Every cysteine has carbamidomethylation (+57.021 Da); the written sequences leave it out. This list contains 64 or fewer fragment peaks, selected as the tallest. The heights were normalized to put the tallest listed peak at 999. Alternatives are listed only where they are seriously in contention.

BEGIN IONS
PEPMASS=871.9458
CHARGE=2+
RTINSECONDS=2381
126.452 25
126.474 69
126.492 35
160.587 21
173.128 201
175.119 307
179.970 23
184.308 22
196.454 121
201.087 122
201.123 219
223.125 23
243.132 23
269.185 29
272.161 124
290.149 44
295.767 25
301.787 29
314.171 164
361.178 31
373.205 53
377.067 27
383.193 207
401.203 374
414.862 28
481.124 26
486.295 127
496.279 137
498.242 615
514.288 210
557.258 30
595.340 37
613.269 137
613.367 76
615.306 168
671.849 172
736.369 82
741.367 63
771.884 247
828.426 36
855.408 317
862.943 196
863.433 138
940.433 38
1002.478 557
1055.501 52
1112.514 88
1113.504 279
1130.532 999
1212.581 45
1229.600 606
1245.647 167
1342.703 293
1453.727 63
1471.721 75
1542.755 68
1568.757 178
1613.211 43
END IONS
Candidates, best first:
1. SLAELVQFNKDHADR, near certain
Mods: none; Chemical formula: C75H119N23O25; Calculated monoisotopic mass: 1741.8747 Da; Error: +1.3 ppm; Protein match: Amidase domain-containing protein (SMACR_07005, A0A8S8ZT19); Species: Sordaria macrospora; Order not fixed by the main ion series: none
Labelled peaks: {"y9": 1130.532, "y4": 498.242, "y10": 1229.600, "y8": 1002.478, "b4": 401.203, "y7": 855.408, "y1": 175.119, "y11": 1342.703, "y9-NH3": 1113.504, "y13^2+": 771.884, "b2": 201.123, "b5": 514.288, "b4-H2O": 383.193, "a2": 173.128, "p-H2O^2+": 862.943, "b14": 1568.757, "y11^2+": 671.849, "y10^2+": 615.306, "b11": 1245.647, "internal LAE": 314.171, "p-NH3^2+": 863.433, "b5-H2O": 496.279, "y5": 613.269, "a5": 486.295, "b3": 272.161, "internal AE": 201.087, "y9-H2O": 1112.514, "y12^2+": 736.369, "y12": 1471.721, "y13": 1542.755, "y6": 741.367, "b13": 1453.727, "a4": 373.205, "y10-NH3": 1212.581, "y2": 290.149, "b6-H2O": 595.340, "y14^2+": 828.426, "y3": 361.178, "y9-NH3^2+": 557.258, "internal EL": 243.132}

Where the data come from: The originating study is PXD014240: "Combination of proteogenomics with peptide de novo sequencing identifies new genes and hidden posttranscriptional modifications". Sample origin: Sordaria macrospora. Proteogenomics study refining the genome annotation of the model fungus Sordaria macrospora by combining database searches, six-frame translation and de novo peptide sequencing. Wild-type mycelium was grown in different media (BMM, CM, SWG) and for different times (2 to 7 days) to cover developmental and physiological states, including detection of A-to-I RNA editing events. Experimental condition: strain: R19027 (wild type); genotype: wild type; genome: PRJNA391581; material: mycelium; time: 7 days; medium: BMM liquid medium; method: trypsin digestion, pH 8. The sample was digested using trypsin.